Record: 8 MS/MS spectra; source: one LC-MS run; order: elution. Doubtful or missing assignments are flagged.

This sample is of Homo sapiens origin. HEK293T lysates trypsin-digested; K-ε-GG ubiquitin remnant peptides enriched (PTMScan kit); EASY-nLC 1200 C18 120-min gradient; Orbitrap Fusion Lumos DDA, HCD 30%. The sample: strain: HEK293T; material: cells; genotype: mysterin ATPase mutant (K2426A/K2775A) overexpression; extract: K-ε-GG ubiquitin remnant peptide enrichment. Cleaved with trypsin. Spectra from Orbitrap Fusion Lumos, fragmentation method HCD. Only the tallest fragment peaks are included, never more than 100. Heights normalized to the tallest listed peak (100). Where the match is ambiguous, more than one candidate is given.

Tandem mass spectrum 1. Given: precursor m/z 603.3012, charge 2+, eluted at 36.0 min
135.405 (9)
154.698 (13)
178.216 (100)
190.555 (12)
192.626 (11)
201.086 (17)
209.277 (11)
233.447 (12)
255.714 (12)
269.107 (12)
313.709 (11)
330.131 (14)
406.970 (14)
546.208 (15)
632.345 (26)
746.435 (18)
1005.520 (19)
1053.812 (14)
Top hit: AEEMLSK[GG]QR (confidence 0.90)
Intensity explained: 23%
Cleavages seen: 3 of 8
Peaks accounted for: b2 at 201.086; b3 at 330.131; y4 at 632.345; y7 at 1005.520

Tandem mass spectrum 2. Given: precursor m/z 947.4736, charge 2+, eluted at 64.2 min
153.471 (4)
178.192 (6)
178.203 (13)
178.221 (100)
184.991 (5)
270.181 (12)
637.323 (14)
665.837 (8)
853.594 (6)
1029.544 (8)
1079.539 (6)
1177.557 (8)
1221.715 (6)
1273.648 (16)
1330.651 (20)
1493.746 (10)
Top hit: GVLMYGPPGC[Carbamidomethyl]GK[GG]TMLAK (confidence 0.75) / GVLMYGPPGC[Carbamidomethyl]GKTMLAK[GG] (confidence 0.10)
Same sequence; the site is what is uncertain.
Peaks accounted for (best match): b3 at 270.181; y11++ at 637.323; y12++ at 665.837; y9 at 1079.539; y11 at 1273.648; y12 at 1330.651; y13 at 1493.746

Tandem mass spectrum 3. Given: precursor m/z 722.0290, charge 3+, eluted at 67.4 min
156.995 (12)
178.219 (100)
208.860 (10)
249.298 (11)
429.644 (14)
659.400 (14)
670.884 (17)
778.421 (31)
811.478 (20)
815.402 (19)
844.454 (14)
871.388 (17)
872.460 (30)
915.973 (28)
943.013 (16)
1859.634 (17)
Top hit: ADFSGMSQTDLSLSK[GG]VVHK (confidence 0.65) / ADFSGMSQTDLSLSKVVHK[GG] (confidence 0.20)
Same sequence; the site is what is uncertain.
Peaks accounted for (best match): y11++ at 670.884; y13++ at 778.421; y6 at 811.478; y15++ at 872.460; y16++ at 915.973

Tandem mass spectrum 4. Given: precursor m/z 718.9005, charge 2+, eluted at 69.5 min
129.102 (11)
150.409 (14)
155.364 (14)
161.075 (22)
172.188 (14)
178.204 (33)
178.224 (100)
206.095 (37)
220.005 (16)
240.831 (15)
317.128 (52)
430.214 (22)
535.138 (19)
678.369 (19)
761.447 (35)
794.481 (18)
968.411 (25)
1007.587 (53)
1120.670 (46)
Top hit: GGMALALAVTK[GG]YK (confidence 0.55)
Peaks accounted for: y1-H2O at 129.102; b4 at 317.128; b5 at 430.214; y8 at 1007.587; y9 at 1120.670

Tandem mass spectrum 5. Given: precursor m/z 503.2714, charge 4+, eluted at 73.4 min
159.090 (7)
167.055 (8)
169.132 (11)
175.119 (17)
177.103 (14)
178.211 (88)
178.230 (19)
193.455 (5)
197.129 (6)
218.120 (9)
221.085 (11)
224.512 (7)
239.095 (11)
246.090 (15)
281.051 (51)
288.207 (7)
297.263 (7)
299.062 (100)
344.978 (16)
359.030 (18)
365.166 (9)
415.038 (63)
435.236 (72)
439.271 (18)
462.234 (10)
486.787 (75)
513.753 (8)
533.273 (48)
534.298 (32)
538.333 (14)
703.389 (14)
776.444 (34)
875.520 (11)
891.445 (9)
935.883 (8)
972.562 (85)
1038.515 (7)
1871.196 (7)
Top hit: KFGEAIGMGFPVK[GG]VPYR (confidence 0.99)
Intensity explained: 51%
Cleavages seen: 10 of 16
Peaks accounted for: internal PV-CO at 169.132; y1 at 175.119; internal PV at 197.129; y3++ at 218.120; internal GMG at 246.090; y3 at 435.236; internal PVK[GG] at 439.271; b4 at 462.234; y7++ at 486.787; b5 at 533.273; y4 at 534.298; internal PVK[GG]V at 538.333; b7 at 703.389; y5 at 776.444; y6 at 875.520; b9 at 891.445; y7 at 972.562; b10 at 1038.515

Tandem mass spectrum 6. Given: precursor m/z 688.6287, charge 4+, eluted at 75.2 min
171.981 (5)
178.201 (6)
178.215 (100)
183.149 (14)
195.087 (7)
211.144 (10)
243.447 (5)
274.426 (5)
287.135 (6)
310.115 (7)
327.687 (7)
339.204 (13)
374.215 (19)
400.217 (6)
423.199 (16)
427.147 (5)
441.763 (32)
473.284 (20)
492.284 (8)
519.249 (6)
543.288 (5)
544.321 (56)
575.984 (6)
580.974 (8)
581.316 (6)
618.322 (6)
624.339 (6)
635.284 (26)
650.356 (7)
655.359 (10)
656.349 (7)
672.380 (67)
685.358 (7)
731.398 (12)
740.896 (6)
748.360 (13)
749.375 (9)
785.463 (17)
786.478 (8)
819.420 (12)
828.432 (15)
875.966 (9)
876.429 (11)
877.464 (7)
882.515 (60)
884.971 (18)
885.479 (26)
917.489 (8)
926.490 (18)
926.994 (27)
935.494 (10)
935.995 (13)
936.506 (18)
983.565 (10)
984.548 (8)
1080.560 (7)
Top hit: HGDLPDIQIK[GG]HSSLITPLQAVAQR (confidence 0.99)
Intensity explained: 67%
Cleavages seen: 14 of 23
Peaks accounted for: internal LP-CO at 183.149; b2 at 195.087; internal LP at 211.144; b3 at 310.115; internal PLQ at 339.204; y3 at 374.215; b4 at 423.199; y8++ at 441.763; y4 at 473.284; y9++ at 492.284; y5 at 544.321; b6 at 635.284; y6-NH3 at 655.359; b17+++ at 656.349; y6 at 672.380; b7 at 748.360; y7 at 785.463; b14-H2O++ at 819.420; b14++ at 828.432; b15-H2O++ at 875.966; b8 at 876.429; y8 at 882.515; b15++ at 884.971; b15++ 13C at 885.479; b16-H2O++ at 926.490; b16-H2O++ 13C at 926.994; b16++ at 935.494; b16++ 13C at 935.995; y9 at 983.565

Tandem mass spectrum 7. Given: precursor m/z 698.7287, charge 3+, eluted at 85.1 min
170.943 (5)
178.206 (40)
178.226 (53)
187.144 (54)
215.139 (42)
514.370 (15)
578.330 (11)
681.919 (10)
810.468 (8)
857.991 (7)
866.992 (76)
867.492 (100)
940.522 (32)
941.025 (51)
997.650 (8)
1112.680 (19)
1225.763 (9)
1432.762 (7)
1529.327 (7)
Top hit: TLFPGTDHIDQLK[GG]LILR (confidence 0.90)
Intensity explained: 78%
Cleavages seen: 7 of 16
Peaks accounted for: a2 at 187.144; b2 at 215.139; y4 at 514.370; y14+++ at 578.330; y10++ at 681.919; y14-H2O++ at 857.991; y14++ at 866.992; y14++ 13C at 867.492; y15++ at 940.522; y15++ 13C at 941.025; y7 at 997.650; y8 at 1112.680; y9 at 1225.763

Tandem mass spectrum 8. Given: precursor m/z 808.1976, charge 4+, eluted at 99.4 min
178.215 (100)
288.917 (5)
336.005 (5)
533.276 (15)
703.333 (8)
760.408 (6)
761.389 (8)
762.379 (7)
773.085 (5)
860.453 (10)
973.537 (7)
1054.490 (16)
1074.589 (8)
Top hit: GVSPEPIHLK[GG]IFSPNVVNLTLVDLPGMTK (confidence 0.60)
Peaks accounted for: y5 at 533.276; b13++ at 760.408; y7 at 761.389; y8 at 860.453; y9 at 973.537; y10 at 1074.589